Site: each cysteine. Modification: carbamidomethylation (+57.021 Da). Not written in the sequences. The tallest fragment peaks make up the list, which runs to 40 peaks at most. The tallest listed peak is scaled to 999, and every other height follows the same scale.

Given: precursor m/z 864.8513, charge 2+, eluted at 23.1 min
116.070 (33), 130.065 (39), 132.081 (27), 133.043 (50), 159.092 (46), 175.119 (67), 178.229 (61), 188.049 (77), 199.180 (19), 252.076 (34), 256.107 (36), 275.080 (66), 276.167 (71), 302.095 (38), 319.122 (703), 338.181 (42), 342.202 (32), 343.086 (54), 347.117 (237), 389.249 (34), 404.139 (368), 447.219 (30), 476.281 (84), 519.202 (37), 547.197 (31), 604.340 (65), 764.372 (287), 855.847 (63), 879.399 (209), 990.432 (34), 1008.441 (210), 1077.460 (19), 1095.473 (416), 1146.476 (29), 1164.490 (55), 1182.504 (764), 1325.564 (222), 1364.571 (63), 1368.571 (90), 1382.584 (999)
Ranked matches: {"CWGE(me)SSEDCQSLTR": 0.90}
Mods: methylation on E4
Precursor mass error: +0.1 ppm
Share of listed intensity explained: 88%
Bond coverage: 12 of 13
Protein match: Receptor tyrosine-protein kinase erbB-2 (ERBB2, P04626)
Organism: Homo sapiens
Order taken from the database: C1-W2
Assignments: 175.12 y1; 276.17 y2; 389.25 y3; 476.28 y4; 604.34 y5; 764.37 y6; 879.40 y7; 1008.44 y8; 1095.47 y9; 1182.50 y10; 1325.56 y11; 1382.58 y12; 347.12 b2; 404.14 b3; 547.20 b4; 990.43 y8-H2O; 1077.46 y9-H2O; 1164.49 y10-H2O; 1364.57 y12-H2O; 133.04 a1; 319.12 a2; 519.20 a4; 855.85 parent-H2O^2; 159.09 imm(W)

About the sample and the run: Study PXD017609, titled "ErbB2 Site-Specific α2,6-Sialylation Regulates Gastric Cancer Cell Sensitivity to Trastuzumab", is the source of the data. This sample is of Homo sapiens origin. The study maps site-specific N-glycosylation of the ErbB2 receptor in gastric cancer cells and asks how ST6Gal1-mediated alpha2,6-sialylation affects trastuzumab sensitivity. ErbB2 was immunoprecipitated from NCI-N87 wild-type and three CRISPR ST6GAL1 knockout clones (two biological replicates), gel-purified and analysed by glycoproteomics. Sample details: material: ErbB2 immunoprecipitate, gel band. Proteins were proteolysed with trypsin. Fragmentation was carried out by HCD, with Orbitrap Fusion as the instrument.